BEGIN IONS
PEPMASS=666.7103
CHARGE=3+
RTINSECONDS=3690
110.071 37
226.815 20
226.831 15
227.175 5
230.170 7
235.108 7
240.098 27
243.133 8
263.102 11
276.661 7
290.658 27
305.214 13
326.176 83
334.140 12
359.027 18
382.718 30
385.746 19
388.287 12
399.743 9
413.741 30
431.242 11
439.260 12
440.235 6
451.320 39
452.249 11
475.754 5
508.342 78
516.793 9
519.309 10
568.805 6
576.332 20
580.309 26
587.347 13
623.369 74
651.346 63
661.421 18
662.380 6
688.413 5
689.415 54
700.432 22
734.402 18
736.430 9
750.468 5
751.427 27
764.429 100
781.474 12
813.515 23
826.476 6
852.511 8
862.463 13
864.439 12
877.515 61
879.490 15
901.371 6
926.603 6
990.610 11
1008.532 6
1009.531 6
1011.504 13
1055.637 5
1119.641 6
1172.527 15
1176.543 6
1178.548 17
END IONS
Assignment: (+304.21)-M(+15.99)QALLLEQQDGK(+304.21) [0.80]; (+304.21)-M(+15.99)QALILEQQDGK(+304.21) [0.20]
These differ only by I and L, which have the same mass.
Explained peaks (best match): 227.175 int(LL), 243.133 int(LE), 305.214 whole tag, 431.242 y5-H2O++, 451.320 y1+, 452.249 b1+, 508.342 y2+, 580.309 b2+, 587.347 b3-CH4SO+, 623.369 y3+, 651.346 b3+, 700.432 b4-CH4SO+, 734.402 y4-NH3+, 736.430 a4+, 751.427 y4+, 764.429 b4+, 813.515 b5-CH4SO+, 862.463 y5-NH3+, 877.515 b5+, 879.490 y5+, 926.603 b6-CH4SO+, 1008.532 y6+, 1009.531 y6+ isotope, 1055.637 b7-CH4SO+, 1119.641 b7+

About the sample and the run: Proteolysis: trypsin. The experiment used Orbitrap Fusion Lumos as its mass spectrometer.